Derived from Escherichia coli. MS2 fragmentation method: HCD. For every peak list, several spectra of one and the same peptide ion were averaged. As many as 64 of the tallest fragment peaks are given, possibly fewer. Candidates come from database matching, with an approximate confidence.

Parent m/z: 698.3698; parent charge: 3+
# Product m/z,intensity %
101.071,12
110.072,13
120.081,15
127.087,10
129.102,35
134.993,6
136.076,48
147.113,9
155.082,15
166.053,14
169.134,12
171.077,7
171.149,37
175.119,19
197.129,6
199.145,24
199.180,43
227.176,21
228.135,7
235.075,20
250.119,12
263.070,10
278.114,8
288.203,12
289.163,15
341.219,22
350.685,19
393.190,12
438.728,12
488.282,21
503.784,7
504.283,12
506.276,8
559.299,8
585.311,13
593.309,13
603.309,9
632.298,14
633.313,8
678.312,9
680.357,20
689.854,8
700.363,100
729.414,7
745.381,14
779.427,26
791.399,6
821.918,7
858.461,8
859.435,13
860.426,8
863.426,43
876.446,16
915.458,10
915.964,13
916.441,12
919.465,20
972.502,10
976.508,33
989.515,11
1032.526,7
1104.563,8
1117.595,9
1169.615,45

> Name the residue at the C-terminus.
Arginine (R)

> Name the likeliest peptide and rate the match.
1) VVSKDSLM[+15.9949]LQLYPDAELR, very high, 99%

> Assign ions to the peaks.
175.119 -> y(1) | 288.203 -> y(2) | 488.282 -> y(4) | 603.309 -> y(5) | 700.363 -> y(6) | 350.685 -> y(6)++ | 863.426 -> y(7) | 976.508 -> y(8) | 1104.563 -> y(9) | 199.145 -> b(2) | 729.414 -> b(7) | 876.446 -> b(8) | 438.728 -> b(8)++ | 1117.595 -> b(10) | 559.299 -> b(10)++ | 972.502 -> b(9)-NH3 | 171.149 -> a(2) | 101.071 -> Imm-Q | 136.076 -> Imm-Y

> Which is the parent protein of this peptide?
Transcriptional regulatory protein PhoP (phoP, P23836), residues 168 to 185.

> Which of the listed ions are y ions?
y1, y2, y4, y5, y6, y7, y8 and y9.

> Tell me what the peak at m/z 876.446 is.
m/z 876.446 corresponds to b(8), i.e. the first 8 residues (VVSKDSLM), charge 1+.

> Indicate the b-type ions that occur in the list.
b2, b7, b8 and b10.